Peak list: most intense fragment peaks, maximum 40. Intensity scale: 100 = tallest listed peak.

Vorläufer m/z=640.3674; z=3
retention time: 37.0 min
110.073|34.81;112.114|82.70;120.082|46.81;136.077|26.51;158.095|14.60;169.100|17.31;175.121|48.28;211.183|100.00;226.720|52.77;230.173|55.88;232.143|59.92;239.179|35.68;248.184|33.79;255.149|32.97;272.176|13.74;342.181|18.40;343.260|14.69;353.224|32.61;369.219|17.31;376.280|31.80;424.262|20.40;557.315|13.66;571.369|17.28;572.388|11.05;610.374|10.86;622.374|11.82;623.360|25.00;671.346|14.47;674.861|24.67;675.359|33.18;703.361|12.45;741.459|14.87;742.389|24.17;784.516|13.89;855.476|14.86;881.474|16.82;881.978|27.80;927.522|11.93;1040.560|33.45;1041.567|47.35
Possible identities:
  [+229.1629]-ILDNGQAGDNVGLLLR + a sodium ion in place of a proton (+21.982 Da) (site open) (confidence 40%)
Measured neutral mass: 1918.080 Da
Interpreted peaks: 175.121 = y1; 784.516 = y7; 674.861 = y13²⁺; 343.260 = b1; 571.369 = b3; 158.095 = y1-NH3; 230.173 = cleaved tag; 675.359 = y13²⁺+i

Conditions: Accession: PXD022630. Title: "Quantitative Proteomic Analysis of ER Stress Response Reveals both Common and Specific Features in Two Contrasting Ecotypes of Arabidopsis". Taxonomy: Arabidopsis thaliana. The sample: material: whole seedlings. Digest: trypsin. Spectra were recorded on Q Exactive using HCD fragmentation.